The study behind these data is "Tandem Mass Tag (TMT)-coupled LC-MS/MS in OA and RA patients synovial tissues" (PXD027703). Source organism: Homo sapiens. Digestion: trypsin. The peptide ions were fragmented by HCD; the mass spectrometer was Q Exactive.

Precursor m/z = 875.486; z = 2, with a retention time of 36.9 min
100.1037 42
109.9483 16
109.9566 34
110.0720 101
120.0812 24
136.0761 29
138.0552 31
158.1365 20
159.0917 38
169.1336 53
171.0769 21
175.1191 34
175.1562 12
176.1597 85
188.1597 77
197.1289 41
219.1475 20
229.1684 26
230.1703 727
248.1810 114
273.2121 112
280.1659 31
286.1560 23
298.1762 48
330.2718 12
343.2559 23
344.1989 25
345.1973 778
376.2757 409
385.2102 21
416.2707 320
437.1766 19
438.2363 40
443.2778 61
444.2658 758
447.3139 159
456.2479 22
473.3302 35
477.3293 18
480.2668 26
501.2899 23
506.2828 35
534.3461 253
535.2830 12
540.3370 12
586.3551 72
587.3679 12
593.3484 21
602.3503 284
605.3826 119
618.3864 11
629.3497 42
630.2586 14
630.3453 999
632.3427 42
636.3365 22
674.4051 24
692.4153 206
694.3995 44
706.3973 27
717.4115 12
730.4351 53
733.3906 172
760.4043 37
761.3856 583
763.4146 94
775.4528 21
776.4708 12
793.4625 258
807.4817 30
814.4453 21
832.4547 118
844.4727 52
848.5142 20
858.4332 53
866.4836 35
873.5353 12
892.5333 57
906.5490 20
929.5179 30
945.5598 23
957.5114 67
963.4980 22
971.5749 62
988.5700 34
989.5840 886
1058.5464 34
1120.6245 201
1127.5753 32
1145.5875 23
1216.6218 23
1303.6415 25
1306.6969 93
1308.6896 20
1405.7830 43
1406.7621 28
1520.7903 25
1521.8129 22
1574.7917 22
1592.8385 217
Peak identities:
y1 +K(tmt): 376.2757
y2 +A: 447.3139
y3 +S: 534.3461
y4 +A: 605.3826
y5 +S: 692.4153
y6 +T: 793.4625
y7 +V: 892.5333
y8 +P: 989.5840
y9 +M: 1120.6245
y10 +W: 1306.6969
y11 +V: 1405.7830
b1 +(tmt)-D: 345.1973
b2 +V: 444.2658
b3 +W: 630.3453
b4 +M: 761.3856
b5 +P: 858.4332
b6 +V: 957.5114
b7 +T: 1058.5464
b8 +S: 1145.5875
b9 +A: 1216.6218
y4-H2O: 587.3679
y5-H2O: 674.4051
y6-H2O: 775.4528
y8-H2O: 971.5749
b8-H2O: 1127.5753
a2: 416.2707
a3: 602.3503
a4: 733.3906
a6: 929.5179
prec-H2O++: 866.4836
PV-CO internal: 169.1336
PV internal: 197.1289
PVT-H2O internal: 280.1659
VW internal: 286.1560
PVT internal: 298.1762
PVTS internal: 385.2102
PVTSA internal: 456.2479
immonium W: 159.0917
cleaved tag: 230.1703
Possible sequences:
1. (tmt)-DVWMPVTSASAK(tmt) (prob. 99%)
Mods: a TMT 6/10/11-plex tag on the N-terminus and a TMT 6/10/11-plex tag on K12 | Molecular formula: C73[13C]8H130N16[15N]2O22S | Bonds covered: 11 of 11 | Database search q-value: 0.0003 | Protein: Titin (TTN, Q8WZ42) | Position in protein: 17884-17895 | Organism: Homo sapiens | Measured neutral mass: 1748.957 Da | Residues the ladder does not order: none